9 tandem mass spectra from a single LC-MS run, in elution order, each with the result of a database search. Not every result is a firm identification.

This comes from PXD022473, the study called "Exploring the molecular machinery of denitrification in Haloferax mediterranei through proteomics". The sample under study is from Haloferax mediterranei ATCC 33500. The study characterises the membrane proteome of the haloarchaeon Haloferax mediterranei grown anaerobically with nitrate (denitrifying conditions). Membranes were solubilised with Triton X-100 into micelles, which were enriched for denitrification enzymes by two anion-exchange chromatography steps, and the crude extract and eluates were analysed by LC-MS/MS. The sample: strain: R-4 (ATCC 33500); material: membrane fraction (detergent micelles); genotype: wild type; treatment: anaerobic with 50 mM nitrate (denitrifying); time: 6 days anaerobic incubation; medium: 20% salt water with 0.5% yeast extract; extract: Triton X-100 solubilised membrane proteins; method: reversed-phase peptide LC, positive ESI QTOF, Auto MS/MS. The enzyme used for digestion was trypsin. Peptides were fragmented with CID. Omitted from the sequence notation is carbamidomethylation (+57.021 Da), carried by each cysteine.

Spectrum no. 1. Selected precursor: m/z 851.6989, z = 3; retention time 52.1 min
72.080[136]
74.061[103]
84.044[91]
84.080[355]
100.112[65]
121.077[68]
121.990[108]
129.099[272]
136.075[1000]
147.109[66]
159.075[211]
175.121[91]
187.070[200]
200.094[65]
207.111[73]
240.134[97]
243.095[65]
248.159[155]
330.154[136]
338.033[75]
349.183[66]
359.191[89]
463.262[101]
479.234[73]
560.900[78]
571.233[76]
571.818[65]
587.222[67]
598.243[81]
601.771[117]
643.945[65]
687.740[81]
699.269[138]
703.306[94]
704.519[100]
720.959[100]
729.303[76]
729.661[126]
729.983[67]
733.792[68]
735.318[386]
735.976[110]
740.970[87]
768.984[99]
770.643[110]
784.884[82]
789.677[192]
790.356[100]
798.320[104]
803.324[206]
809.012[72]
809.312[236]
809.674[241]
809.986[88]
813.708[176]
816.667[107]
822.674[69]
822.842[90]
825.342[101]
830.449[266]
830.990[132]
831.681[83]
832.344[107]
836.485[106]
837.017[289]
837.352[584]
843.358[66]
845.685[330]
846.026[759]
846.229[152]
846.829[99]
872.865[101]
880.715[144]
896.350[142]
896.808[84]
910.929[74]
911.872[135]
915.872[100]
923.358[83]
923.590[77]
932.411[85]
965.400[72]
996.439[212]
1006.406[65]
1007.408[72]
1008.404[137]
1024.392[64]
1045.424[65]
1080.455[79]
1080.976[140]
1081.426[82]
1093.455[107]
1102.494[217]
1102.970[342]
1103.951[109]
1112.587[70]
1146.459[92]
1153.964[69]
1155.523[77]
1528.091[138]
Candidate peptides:
  DAYPDKGNLEAGETYEHTFETK with a potassium ion in place of a proton (+37.956 Da) (unlocalised) 40%
Explained peaks: imm. Y at 136.075 | parent-NH3 3+ at 846.026 | y19 3+ at 735.318 | imm. K-NH3 at 84.080 | parent-H2O 3+ at 845.685 | y19 2+ at 1102.494 | y17 2+ at 996.439 | a2 at 159.075 | b2 at 187.070 | y20 3+ at 789.677 | y2 at 248.159 | b16 2+ at 896.350 | y19-H2O 2+ at 1093.455 | y1 2+ at 74.061 | imm. E-H2O at 84.044 | b15-H2O 2+ at 822.842 | y3-H2O at 359.191 | y16 2+ at 932.411 | b19-NH3 2+ at 1080.455 | y9 at 1155.523 | b8-H2O at 843.358 | b18-H2O 2+ at 1006.406 | y18-NH3 2+ at 1045.424

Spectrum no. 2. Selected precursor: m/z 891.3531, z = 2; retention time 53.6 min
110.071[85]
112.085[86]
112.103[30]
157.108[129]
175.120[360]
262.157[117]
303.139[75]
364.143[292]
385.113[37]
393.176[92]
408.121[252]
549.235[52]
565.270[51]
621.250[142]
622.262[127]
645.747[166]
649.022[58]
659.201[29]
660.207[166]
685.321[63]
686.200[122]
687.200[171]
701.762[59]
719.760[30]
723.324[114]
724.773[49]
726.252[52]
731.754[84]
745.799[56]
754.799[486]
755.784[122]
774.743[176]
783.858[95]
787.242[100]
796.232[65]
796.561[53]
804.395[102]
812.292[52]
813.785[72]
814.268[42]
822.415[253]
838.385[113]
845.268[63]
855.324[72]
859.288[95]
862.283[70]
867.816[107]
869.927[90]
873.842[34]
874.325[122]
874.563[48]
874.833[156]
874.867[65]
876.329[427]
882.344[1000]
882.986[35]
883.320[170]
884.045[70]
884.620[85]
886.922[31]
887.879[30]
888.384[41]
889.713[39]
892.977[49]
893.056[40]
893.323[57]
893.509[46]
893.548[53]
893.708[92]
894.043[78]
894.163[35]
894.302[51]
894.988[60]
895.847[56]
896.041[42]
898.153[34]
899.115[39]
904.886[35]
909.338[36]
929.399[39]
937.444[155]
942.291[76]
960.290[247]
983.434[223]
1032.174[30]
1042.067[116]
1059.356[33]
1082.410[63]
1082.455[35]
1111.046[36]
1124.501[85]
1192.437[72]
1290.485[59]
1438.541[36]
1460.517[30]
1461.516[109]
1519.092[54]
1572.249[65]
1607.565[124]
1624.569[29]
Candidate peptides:
  ASDAFEGEDVSANEFR, carrying a calcium ion in place of two protons (+37.947 Da) at an undetermined site 90%
Explained peaks: parent-H2O 2+ at 882.344 | y13 2+ at 754.799 | y1 at 175.120 | y7 at 822.415 | b9 at 960.290 | y11 2+ at 645.747 | y8 at 937.444 | b6 at 621.250 | y1-H2O at 157.108 | b15 at 1607.565 | y7-H2O at 804.395 | b9-H2O at 942.291 | b8 at 845.268 | y11 at 1290.485 | y13-H2O 2+ at 745.799 | y4 at 565.270 | b10 at 1059.356 | b14 at 1460.517

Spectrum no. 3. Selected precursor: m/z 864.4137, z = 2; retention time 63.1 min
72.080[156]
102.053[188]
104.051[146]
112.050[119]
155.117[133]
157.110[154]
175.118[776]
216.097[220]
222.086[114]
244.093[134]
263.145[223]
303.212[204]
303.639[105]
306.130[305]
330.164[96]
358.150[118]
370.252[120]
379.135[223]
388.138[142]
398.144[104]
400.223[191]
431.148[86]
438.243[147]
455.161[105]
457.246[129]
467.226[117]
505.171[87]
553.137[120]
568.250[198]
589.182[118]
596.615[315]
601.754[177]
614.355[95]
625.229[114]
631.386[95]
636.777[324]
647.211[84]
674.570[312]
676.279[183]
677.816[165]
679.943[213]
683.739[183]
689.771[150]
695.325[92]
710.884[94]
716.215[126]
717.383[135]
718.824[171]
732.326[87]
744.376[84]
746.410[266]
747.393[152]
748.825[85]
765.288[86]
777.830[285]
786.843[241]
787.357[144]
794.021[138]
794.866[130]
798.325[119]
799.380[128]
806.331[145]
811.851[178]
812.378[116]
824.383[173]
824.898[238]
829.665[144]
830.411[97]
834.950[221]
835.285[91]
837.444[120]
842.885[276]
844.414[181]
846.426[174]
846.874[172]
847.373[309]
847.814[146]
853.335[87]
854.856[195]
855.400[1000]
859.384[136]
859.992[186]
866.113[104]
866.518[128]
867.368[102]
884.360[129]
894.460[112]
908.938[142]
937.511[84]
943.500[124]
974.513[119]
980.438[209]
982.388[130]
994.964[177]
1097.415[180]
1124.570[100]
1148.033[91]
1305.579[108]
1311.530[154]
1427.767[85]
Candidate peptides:
  AVLGDMELDDTLNKR with a potassium ion in place of a proton (+37.956 Da) (unlocalised) 90%
Explained peaks: parent-H2O 2+ at 855.400 | y1 at 175.118 | y6 at 746.410 | y2 at 303.212 | y3-NH3 at 400.223 | imm. E at 102.053 | y7-NH3 at 844.414 | b10 at 1097.415 | imm. V at 72.080 | b12 at 1311.530 | imm. M at 104.051 | b9 at 982.388 | y8 at 974.513 | b6 at 625.229 | b8 at 867.368 | internal DTL at 330.164 | y5 at 631.386 | y5-NH3 at 614.355

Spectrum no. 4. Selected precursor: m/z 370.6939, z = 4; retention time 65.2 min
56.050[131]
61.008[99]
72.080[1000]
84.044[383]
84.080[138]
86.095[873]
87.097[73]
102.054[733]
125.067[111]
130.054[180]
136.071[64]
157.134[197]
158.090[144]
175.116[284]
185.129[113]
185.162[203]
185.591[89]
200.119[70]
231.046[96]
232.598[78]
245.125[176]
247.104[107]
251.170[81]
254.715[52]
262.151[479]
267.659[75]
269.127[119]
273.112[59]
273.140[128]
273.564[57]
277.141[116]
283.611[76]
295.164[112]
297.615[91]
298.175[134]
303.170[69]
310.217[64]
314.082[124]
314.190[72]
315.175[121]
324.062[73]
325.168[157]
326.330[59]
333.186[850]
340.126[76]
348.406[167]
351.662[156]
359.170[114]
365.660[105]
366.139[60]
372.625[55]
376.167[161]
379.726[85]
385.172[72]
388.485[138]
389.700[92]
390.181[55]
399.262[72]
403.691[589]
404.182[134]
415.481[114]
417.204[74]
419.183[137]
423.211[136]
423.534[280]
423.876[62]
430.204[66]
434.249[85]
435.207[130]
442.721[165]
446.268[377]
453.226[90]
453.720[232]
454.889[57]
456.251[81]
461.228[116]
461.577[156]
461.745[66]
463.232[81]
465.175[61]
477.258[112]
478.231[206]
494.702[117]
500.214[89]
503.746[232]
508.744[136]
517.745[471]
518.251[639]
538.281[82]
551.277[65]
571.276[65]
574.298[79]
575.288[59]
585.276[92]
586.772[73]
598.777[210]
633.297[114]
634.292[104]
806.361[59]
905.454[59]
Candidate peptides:
  VLAGGGAIEVELASR, carrying a calcium ion in place of two protons (+37.947 Da) at an undetermined site 90%
Explained peaks: imm. V at 72.080 | imm. L/I at 86.095 | y3 at 333.186 | imm. E at 102.054 | y2 at 262.151 | imm. E-H2O at 84.044 | y4 at 446.268 | y1 at 175.116 | y12 2+ at 598.777 | a2 at 185.162 | y2-NH3 at 245.125 | y1-NH3 at 158.090 | y3-H2O at 315.175 | y13 2+ at 634.292 | imm. L/I isotope at 87.097 | b9 at 806.361 | b10 at 905.454

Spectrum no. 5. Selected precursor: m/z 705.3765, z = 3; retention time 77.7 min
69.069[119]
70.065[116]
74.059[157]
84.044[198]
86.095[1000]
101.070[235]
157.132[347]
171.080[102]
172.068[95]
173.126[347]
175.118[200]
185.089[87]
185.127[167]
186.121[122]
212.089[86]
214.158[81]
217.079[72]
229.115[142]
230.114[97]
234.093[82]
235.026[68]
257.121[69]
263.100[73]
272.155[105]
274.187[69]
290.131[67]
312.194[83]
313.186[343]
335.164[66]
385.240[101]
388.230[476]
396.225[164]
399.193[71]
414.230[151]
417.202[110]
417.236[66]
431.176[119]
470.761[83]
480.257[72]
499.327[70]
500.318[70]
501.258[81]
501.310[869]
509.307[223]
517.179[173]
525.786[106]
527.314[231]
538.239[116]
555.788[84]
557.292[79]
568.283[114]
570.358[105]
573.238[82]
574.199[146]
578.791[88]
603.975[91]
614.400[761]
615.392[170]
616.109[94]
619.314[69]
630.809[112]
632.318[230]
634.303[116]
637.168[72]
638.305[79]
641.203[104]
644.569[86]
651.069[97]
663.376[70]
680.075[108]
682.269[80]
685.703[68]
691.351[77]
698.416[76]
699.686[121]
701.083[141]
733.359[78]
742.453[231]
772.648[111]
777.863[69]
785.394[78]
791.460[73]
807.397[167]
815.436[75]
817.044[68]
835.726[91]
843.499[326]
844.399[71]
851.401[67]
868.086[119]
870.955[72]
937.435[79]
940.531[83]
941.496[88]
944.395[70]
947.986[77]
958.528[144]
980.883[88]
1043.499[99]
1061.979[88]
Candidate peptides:
  AIQTLK[Carbamyl]DDDIDTQLINVR 90%
Formula: C89H152N26O33 | Backbone bonds with an ion: 14 of 17 | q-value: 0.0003 | Order taken from the database: A1-I2
Explained peaks: imm. L/I at 86.095 | y4 at 501.310 | y5 at 614.400 | y3 at 388.230 | a2 at 157.132 | b3 at 313.186 | y7 at 843.499 | imm. Q at 101.070 | y6 at 742.453 | b5 at 527.314 | b5-H2O at 509.307 | y1 at 175.118 | imm. Q-NH3 at 84.044 | b2 at 185.127 | b14 2+ at 807.397 | b4-H2O at 396.225 | imm. T at 74.059 | b4 at 414.230 | y8 at 958.528 | internal DI at 229.115 | parent-NH3 3+ at 699.686 | b9 at 1043.499 | internal QT at 230.114 | y8-NH3 at 941.496 | b10 2+ at 578.791 | y8-H2O at 940.531 | y8-H2O 2+ at 470.761 | y13-H2O 2+ at 785.394 | b6 at 698.416 | internal DT at 217.079 | y2 at 274.187

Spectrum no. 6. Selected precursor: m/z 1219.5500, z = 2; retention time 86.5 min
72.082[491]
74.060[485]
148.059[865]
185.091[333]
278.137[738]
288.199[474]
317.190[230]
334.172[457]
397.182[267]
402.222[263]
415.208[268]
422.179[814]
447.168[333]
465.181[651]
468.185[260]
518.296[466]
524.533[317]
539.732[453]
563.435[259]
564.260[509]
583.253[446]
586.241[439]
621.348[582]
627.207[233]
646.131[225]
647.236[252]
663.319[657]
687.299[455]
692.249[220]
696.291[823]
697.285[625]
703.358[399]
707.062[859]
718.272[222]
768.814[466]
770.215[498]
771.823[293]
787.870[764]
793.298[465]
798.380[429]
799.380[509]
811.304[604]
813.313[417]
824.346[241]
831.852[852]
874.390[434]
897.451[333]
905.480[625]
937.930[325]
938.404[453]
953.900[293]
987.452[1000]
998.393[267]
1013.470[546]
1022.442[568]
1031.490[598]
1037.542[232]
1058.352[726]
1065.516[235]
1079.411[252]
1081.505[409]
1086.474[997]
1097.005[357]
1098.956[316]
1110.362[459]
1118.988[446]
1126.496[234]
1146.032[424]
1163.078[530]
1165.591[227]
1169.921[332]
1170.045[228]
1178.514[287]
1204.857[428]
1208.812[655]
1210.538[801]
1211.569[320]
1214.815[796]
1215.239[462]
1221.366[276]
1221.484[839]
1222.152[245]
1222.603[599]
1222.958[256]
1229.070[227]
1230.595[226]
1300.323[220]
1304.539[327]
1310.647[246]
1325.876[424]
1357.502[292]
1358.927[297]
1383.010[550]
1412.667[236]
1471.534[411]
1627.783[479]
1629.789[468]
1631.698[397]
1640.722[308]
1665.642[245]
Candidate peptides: unassigned

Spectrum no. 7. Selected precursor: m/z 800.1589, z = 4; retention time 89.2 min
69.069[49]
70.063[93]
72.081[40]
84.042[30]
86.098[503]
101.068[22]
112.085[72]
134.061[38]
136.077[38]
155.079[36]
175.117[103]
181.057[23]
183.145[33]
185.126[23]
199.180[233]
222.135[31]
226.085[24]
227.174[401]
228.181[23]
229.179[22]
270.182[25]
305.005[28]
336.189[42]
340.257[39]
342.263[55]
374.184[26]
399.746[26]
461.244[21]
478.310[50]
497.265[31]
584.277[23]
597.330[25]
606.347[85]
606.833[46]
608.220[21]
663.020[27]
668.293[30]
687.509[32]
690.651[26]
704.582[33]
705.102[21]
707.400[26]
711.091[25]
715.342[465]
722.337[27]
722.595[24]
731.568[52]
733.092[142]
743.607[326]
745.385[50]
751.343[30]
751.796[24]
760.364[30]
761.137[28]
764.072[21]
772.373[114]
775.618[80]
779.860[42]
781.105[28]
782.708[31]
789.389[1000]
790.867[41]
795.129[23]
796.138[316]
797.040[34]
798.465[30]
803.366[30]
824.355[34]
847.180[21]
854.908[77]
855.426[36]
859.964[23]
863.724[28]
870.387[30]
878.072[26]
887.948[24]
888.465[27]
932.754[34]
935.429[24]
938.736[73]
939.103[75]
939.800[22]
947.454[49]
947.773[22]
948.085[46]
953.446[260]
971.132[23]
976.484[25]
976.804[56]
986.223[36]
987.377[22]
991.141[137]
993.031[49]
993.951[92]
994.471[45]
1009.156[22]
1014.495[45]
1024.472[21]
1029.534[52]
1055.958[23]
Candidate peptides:
  ILLPETWQGHPLGLDYDQERPQIATLR and a calcium ion in place of two protons (+37.947 Da), position not fixed by the fragments 40%
Explained peaks: imm. L/I at 86.098 | y24 4+ at 715.342 | b2 at 227.174 | y25 4+ at 743.607 | y24 3+ at 953.446 | a2 at 199.180 | y25 3+ at 991.141 | y1 at 175.117 | imm. P at 70.063 | b17 2+ at 993.951 | y10 2+ at 606.347 | b15 2+ at 854.908 | imm. R-NH3 at 112.085 | y12 2+ at 745.385 | y17 2+ at 993.031 | b3 at 340.257 | imm. Y at 136.077 | y12 3+ at 497.265 | y4-NH3 2+ at 222.135 | y7 at 798.465 | y7 2+ at 399.746 | y10-H2O 2+ at 597.330 | y15 2+ at 887.948

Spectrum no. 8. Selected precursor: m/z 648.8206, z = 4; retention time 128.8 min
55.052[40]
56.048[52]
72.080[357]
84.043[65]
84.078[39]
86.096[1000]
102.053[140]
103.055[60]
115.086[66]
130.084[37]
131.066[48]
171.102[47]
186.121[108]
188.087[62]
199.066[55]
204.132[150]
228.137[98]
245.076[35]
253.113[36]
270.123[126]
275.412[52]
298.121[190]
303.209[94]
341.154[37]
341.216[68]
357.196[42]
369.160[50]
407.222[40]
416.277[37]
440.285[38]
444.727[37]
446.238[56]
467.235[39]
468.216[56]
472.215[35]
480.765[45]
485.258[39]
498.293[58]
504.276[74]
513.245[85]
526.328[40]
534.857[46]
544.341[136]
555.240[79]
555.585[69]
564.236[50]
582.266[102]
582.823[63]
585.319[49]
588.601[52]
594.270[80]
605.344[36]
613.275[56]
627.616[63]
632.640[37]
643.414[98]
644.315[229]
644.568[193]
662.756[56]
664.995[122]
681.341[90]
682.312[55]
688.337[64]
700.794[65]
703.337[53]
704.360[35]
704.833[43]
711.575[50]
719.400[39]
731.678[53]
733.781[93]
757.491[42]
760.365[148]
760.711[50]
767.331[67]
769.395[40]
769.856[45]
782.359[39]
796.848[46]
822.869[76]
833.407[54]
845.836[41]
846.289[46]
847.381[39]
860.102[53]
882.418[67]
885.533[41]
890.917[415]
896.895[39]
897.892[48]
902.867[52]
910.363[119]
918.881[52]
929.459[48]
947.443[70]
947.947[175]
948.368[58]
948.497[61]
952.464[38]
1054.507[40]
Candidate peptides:
  QWAVDVLDEENELQEIVQLVGK plus a calcium ion in place of two protons (+37.947 Da), site not determined 40%
Explained peaks: imm. L/I at 86.096 | y15 2+ at 890.917 | imm. V at 72.080 | parent-H2O 4+ at 644.315 | parent-NH3 4+ at 644.568 | b2-NH3 at 298.121 | y2 at 204.132 | y13-NH3 2+ at 760.365 | y5 at 544.341 | y2-H2O at 186.121 | b5-H2O at 582.266 | y6 at 643.414 | b6-H2O at 681.341 | y16 2+ at 947.443 | internal IVQ at 341.216 | y15-NH3 2+ at 882.418 | imm. E-H2O at 84.043 | y9-H2O 2+ at 498.293 | b4-NH3 at 468.216 | b6-NH3 at 682.312 | y14 2+ at 833.407 | b3-NH3 at 369.160 | y8 at 885.533 | y18 2+ at 1054.507 | b4-H2O at 467.235 | b4 at 485.258 | internal VQLV at 440.285 | y1-NH3 at 130.084 | internal WAVD at 472.215 | y12 2+ at 704.360 | internal DE at 245.076

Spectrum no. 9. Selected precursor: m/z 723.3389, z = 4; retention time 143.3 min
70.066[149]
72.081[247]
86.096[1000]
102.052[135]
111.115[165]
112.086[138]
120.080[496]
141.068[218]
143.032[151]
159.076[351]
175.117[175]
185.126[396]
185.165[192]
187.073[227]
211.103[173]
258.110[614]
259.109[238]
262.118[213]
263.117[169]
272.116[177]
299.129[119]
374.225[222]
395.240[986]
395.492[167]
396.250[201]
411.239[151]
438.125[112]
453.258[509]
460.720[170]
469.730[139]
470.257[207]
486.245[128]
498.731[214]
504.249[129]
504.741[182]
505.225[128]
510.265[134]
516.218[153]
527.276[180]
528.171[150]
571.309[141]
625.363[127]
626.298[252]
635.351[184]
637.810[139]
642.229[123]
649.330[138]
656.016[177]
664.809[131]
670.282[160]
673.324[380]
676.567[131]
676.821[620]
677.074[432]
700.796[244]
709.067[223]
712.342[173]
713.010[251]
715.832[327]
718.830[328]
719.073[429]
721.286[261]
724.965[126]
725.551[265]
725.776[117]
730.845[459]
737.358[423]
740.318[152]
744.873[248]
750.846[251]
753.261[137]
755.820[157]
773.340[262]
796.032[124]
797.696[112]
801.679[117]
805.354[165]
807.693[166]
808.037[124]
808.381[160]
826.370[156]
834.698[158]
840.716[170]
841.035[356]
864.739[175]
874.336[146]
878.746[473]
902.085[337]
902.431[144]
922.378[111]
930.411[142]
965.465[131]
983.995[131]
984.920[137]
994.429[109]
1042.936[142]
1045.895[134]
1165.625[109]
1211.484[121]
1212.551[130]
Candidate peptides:
  GEALVGELISFFEDYYDDFTIRPR and a calcium ion in place of two protons (+37.947 Da), position not fixed by the fragments 40%
Explained peaks: imm. L/I at 86.096 | y6 2+ at 395.240 | y22 4+ at 676.821 | b3 at 258.110 | imm. F at 120.080 | y11 2+ at 730.845 | y22 4+ isotope at 677.074 | parent-NH3 4+ at 719.073 | y10 2+ at 673.324 | a2 at 159.076 | y22 3+ at 902.085 | parent-H2O 4+ at 718.830 | imm. V at 72.081 | b2 at 187.073 | b5 at 470.257 | b6 at 527.276 | y1 at 175.117 | y20 3+ at 840.716 | y19 3+ at 807.693 | y3-NH3 at 411.239 | imm. P at 70.066 | b9-H2O at 902.431 | imm. R-NH3 at 112.086 | y8 2+ at 510.265 | y10-NH3 2+ at 664.809